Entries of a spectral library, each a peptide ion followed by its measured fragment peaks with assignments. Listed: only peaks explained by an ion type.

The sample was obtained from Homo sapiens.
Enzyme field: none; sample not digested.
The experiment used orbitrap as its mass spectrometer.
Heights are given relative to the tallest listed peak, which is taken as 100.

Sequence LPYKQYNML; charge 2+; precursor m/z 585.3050
1. 132.102 : 12.1 "y1"
2. 136.076 : 100.0 "Y immonium"
3. 183.149 : 22.7 "a2"
4. 211.144 : 13.2 "b2"
5. 263.143 : 8.6 "y2"
6. 502.302 : 3.8 "b4"
7. 612.347 : 3.8 "b5-H2O"
8. 630.362 : 3.3 "b5"
9. 793.420 : 11.1 "b6"
10. 796.402 : 7.1 "y6"
11. 907.480 : 5.7 "b7"
12. 959.463 : 5.6 "y7"
Est. probability: 0.99

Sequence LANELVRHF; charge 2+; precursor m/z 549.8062
1. 110.071 : 35.3 "H immonium"
2. 112.087 : 3.9 "R-NH3 immonium"
3. 120.081 : 48.4 "F immonium"
4. 157.134 : 54.2 "a2"
5. 166.086 : 7.1 "y1"
6. 185.128 : 25.1 "b2"
7. 186.087 : 6.5 "AN internal"
8. 216.098 : 10.6 "NE-CO internal"
9. 226.083 : 6.1 "NE-H2O internal"
10. 244.093 : 17.8 "NE internal"
11. 256.177 : 4.6 "VR internal"
12. 285.135 : 5.2 "y2-H2O"
13. 299.172 : 6.3 "b3"
14. 303.146 : 28.8 "y2"
15. 315.130 : 7.1 "ANE internal"
16. 357.177 : 8.2 "NEL internal"
17. 369.261 : 7.1 "LVR internal"
18. 393.234 : 3.9 "VRH internal"
19. 442.220 : 9.7 "y3-NH3"
20. 459.247 : 22.0 "y3"
21. 498.305 : 5.4 "ELVR internal"
22. 558.314 : 57.2 "y4"
23. 671.399 : 74.6 "y5"
24. 782.432 : 10.2 "y6-H2O"
25. 796.466 : 6.2 "b7"
26. 800.440 : 39.7 "y6"
27. 897.460 : 14.0 "y7-NH3"
28. 914.484 : 100.0 "y7"
29. 968.494 : 15.6 "y8-NH3"
30. 985.521 : 56.1 "y8"
Est. probability: 0.99